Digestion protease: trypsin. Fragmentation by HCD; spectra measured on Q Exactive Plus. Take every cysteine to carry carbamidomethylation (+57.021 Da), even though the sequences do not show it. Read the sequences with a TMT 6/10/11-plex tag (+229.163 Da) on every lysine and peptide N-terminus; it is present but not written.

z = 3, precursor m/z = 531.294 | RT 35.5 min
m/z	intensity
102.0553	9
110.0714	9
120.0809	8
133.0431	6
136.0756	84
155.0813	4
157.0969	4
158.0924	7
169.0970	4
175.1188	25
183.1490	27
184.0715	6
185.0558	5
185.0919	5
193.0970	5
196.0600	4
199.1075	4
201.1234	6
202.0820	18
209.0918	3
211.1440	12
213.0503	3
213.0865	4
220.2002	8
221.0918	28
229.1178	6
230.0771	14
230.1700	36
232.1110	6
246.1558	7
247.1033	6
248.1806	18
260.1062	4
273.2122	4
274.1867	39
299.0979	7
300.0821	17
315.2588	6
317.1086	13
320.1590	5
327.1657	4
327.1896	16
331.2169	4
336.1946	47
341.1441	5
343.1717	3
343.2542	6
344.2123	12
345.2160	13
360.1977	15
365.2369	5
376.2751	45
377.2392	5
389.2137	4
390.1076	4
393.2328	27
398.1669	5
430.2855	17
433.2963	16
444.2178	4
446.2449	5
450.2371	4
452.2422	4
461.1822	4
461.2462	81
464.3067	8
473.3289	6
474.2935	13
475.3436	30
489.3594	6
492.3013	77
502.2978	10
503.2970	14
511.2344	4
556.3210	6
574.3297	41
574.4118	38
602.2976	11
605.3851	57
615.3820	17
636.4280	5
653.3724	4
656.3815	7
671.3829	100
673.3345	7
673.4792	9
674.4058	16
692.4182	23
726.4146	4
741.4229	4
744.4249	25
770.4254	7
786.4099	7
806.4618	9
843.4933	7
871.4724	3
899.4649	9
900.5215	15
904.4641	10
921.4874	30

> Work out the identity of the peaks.
Imm-Y (136.0756); y(1)-NH3 (158.0924); y(1) (175.1188); internal-PL-CO (183.1490); internal-SN-H2O (184.0715); internal-DP-CO (185.0919); internal-LS (201.1234); internal-SN (202.0820); internal-PL (211.1440); internal-DP (213.0865); internal-ND (230.0771); whole tag (230.1700); y(2) (246.1558); internal-SND-H2O (299.0979); internal-SND (317.1086); y(6)-H2O++ (327.1896); y(6)++ (336.1946); y(3)-NH3 (343.1717); y(3) (360.1977); a(1) (365.2369); b(1) (393.2328); y(4)-NH3 (444.2178); y(4) (461.2462); a(2) (464.3067); b(2)-H2O (474.2935); b(2) (492.3013); y(5)-H2O (556.3210); y(5) (574.3297); b(3) (605.3851); y(6)-H2O (653.3724); y(6) (671.3829); b(4)-H2O (674.4058); b(4) (692.4182); y(7) (786.4099); b(5) (806.4618); b(6)-NH3 (904.4641); b(6) (921.4874)

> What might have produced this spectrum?
YVLSNDPLTNAR (99%)